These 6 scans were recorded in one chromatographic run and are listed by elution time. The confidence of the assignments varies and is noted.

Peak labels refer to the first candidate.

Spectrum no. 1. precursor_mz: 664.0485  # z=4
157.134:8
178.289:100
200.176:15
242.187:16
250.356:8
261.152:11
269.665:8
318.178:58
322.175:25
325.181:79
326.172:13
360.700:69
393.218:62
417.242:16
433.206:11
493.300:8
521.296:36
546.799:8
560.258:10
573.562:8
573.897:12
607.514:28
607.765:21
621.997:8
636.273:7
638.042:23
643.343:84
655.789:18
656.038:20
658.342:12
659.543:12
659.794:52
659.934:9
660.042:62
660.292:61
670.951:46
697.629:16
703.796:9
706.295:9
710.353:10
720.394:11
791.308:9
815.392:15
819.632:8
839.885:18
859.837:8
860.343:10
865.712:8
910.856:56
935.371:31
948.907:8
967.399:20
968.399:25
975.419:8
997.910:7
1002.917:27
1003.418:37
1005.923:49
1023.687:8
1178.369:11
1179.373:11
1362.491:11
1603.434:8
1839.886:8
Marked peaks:
| m/z | ion |
|---|---|
| 318.178 | y(2) |
| 433.206 | y(3) |
| 643.343 | y(5) |
| 322.175 | y(5) 2+ |
| 815.392 | y(7) |
| 975.419 | y(8) |
| 910.856 | y(15) 2+ |
| 967.399 | y(16) 2+ |
| 1002.917 | y(17) 2+ |
| 521.296 | b(4) |
| 261.152 | b(4) 2+ |
| 325.181 | b(5) 2+ |
| 720.394 | b(6) |
| 360.700 | b(6) 2+ |
| 417.242 | b(7) 2+ |
| 546.799 | b(10) 2+ |
| 839.885 | b(14) 2+ |
| 560.258 | b(14) 3+ |
| 1005.923 | b(17) 2+ |
| 670.951 | b(17) 3+ |
| 493.300 | a(4) |
| 659.543 | prec-H2O 4+ |
| 659.794 | prec-NH3 4+ |
| 326.172 | internal DPI |
| 660.042 | prec-NH3 4+ M+1 |
| 660.292 | prec-NH3 4+ M+2 |
| 1003.418 | y(17) 2+ M+1 |
Best candidate: RLNHQAISATHC(cam)C(cam)EC(cam)GDPIDE(me)R
ID confidence: 35%
Alternative assignments: -

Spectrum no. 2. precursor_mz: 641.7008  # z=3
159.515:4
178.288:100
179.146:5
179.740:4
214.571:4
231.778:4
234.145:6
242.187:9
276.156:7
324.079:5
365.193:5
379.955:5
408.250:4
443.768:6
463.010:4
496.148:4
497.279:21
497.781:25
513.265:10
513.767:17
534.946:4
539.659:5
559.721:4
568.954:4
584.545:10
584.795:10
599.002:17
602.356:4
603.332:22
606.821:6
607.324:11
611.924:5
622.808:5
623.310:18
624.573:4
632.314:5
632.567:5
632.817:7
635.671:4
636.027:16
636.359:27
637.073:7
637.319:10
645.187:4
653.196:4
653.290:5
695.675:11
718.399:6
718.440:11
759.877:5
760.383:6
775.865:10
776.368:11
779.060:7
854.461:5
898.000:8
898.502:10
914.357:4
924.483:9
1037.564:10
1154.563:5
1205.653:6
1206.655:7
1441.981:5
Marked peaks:
| m/z | ion |
|---|---|
| 276.156 | y(2) |
| 602.356 | y(6) |
| 924.483 | y(9) |
| 1037.564 | y(10) |
| 1205.653 | y(12) |
| 603.332 | y(12) 2+ |
| 898.000 | y(17) 2+ |
| 599.002 | y(17) 3+ |
| 718.440 | b(6) |
| 408.250 | b(7) 2+ |
| 443.768 | b(8) 2+ |
| 718.399 | b(14) 2+ |
| 636.027 | prec-NH3 3+ |
| 636.359 | prec-NH3 3+ M+1 |
| 898.502 | y(17) 2+ M+1 |
| 1206.655 | y(12) M+1 |
Best candidate: KHQKPVPALN(-nh3)QPGGIVEK
ID confidence: 30%
Alternative assignments: KHQKPVPALNQ(-nh3)PGGIVEK - 10%
The site of the modification is ambiguous.

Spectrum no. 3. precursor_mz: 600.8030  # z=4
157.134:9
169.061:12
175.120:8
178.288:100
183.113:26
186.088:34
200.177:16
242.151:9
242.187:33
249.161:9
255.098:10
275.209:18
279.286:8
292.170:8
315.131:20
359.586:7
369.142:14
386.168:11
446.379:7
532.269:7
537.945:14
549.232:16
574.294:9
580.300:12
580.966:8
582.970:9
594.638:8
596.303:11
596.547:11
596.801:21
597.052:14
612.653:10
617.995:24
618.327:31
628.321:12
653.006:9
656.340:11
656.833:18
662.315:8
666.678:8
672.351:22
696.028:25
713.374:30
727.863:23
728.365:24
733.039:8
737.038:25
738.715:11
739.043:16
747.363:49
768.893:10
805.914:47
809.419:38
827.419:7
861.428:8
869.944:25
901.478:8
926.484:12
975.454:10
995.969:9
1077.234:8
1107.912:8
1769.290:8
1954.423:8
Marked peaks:
| m/z | ion |
|---|---|
| 275.209 | y(2) |
| 628.321 | y(11) 2+ |
| 656.833 | y(12) 2+ |
| 713.374 | y(13) 2+ |
| 805.914 | y(15) 2+ |
| 869.944 | y(16) 2+ |
| 580.300 | y(16) 3+ |
| 926.484 | y(17) 2+ |
| 617.995 | y(17) 3+ |
| 672.351 | y(18) 3+ |
| 696.028 | y(19) 3+ |
| 739.043 | y(20) 3+ |
| 186.088 | b(2) |
| 315.131 | b(3) |
| 386.168 | b(4) |
| 549.232 | b(5) |
| 662.315 | b(6) |
| 975.454 | b(9) |
| 768.893 | y(14)-NH3 2+ |
| 861.428 | y(16)-NH3 2+ |
| 169.061 | b(2)-NH3 |
| 369.142 | b(4)-NH3 |
| 596.303 | prec-H2O 4+ |
| 596.547 | prec-NH3 4+ |
| 596.801 | prec-NH3 4+ M+1 |
| 597.052 | prec-NH3 4+ M+2 |
| 618.327 | y(17) 3+ M+1 |
Best candidate: ANEAYLQGQLGNPKGEDQPN(deam)KK
ID confidence: 40%
Alternative assignments: ANEAYLQGQLGN(deam)PKGEDQPNKK - 30%; ANEAYLQGQLGNPKGEDQ(deam)PNKK - 10%
The site of the modification is ambiguous.

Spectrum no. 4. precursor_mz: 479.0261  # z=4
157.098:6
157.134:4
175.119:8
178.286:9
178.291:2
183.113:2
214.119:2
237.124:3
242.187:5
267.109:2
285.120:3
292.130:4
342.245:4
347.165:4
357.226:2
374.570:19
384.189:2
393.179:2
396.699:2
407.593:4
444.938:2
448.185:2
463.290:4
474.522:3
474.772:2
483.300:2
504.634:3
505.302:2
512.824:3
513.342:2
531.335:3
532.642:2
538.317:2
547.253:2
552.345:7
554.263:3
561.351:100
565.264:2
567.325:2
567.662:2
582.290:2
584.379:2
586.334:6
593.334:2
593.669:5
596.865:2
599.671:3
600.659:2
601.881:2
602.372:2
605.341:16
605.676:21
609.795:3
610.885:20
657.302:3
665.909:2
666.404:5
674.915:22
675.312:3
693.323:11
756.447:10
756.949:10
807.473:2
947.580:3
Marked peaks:
| m/z | ion |
|---|---|
| 175.119 | y(1) |
| 463.290 | y(7) 2+ |
| 512.824 | y(8) 2+ |
| 561.351 | y(9) 2+ |
| 374.570 | y(9) 3+ |
| 610.885 | y(10) 2+ |
| 407.593 | y(10) 3+ |
| 674.915 | y(11) 2+ |
| 756.447 | y(12) 2+ |
| 504.634 | y(12) 3+ |
| 538.317 | y(13) 3+ |
| 567.325 | y(14) 3+ |
| 586.334 | y(15) 3+ |
| 605.341 | y(16) 3+ |
| 157.098 | b(2) |
| 214.119 | b(3) |
| 565.264 | b(6) |
| 693.323 | b(7) |
| 552.345 | y(9)-H2O 2+ |
| 601.881 | y(10)-H2O 2+ |
| 602.372 | y(10)-NH3 2+ |
| 665.909 | y(11)-H2O 2+ |
| 384.189 | b(5)-H2O |
| 547.253 | b(6)-H2O |
| 675.312 | b(7)-H2O |
| 474.522 | prec-H2O 4+ |
| 474.772 | prec-NH3 4+ |
| 292.130 | internal YQ |
| 393.179 | internal TYQ |
| 567.662 | y(14) 3+ M+1 |
| 605.676 | y(16) 3+ M+1 |
| 756.949 | y(12) 2+ M+1 |
Best candidate: VGGSTYQVPVE(me)VRPVRR
ID confidence: 40%
Alternative assignments: VGGSTYQVPVEVR(me)PVRR - 20%; VGGSTYQVPVEVRPVR(me)R - 20%
The site of the modification is ambiguous.
Taxon: Escherichia coli

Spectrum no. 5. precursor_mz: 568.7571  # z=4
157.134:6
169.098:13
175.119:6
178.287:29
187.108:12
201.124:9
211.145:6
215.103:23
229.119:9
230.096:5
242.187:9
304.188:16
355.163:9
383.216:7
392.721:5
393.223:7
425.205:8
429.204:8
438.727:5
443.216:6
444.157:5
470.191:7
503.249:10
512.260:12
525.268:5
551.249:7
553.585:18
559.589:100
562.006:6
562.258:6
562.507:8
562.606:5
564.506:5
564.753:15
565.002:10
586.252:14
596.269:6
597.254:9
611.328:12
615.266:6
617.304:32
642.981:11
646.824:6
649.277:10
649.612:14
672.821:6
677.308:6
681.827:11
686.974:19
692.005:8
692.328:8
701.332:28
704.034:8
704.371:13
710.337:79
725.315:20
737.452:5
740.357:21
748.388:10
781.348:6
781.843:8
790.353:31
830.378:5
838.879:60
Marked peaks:
| m/z | ion |
|---|---|
| 175.119 | y(1) |
| 383.216 | y(3) |
| 512.260 | y(4) |
| 611.328 | y(5) |
| 748.388 | y(6) |
| 438.727 | y(7) 2+ |
| 503.249 | y(8) 2+ |
| 617.304 | y(10) 2+ |
| 681.827 | y(11) 2+ |
| 710.337 | y(12) 2+ |
| 790.353 | y(13) 2+ |
| 838.879 | y(14) 2+ |
| 559.589 | y(14) 3+ |
| 215.103 | b(2) |
| 425.205 | b(4) |
| 596.269 | b(6) |
| 672.821 | y(11)-H2O 2+ |
| 701.332 | y(12)-H2O 2+ |
| 781.348 | y(13)-H2O 2+ |
| 781.843 | y(13)-NH3 2+ |
| 187.108 | a(2) |
| 564.506 | prec-NH3 4+ |
| 201.124 | internal DL-CO |
| 229.119 | internal DL |
| 444.157 | internal PC(cam)GE |
Best candidate: VDLD(-h2o)GNPC(cam)GELDEQHVEHAR
ID confidence: 75%
Alternative assignments: -

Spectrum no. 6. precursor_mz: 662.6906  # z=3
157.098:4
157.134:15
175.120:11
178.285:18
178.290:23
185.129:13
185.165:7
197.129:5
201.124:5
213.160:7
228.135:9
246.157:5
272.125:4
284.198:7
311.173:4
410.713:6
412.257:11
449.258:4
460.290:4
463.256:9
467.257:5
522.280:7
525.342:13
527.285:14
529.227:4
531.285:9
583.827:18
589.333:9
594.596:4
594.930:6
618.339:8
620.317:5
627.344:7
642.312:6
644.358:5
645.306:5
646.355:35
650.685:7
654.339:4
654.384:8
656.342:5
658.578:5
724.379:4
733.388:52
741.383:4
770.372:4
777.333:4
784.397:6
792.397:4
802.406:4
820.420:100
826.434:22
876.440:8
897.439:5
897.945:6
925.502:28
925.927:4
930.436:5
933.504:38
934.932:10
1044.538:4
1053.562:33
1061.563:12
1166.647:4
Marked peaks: none
Best candidate: no reliable match

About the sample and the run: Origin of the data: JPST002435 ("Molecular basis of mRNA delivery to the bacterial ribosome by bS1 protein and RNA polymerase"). In terms of species, the sample is from Escherichia coli. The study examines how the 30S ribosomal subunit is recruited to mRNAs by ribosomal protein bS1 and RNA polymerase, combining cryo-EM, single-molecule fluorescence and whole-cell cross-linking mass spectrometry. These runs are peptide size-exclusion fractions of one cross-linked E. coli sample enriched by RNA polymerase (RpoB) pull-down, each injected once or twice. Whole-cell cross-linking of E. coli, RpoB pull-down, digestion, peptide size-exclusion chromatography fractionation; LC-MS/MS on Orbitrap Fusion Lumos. Sample conditions: fraction: peptide SEC fraction 9. The digesting enzyme was trypsin. The fragmentation method was HCD, and the measurements were made on Orbitrap Fusion Lumos.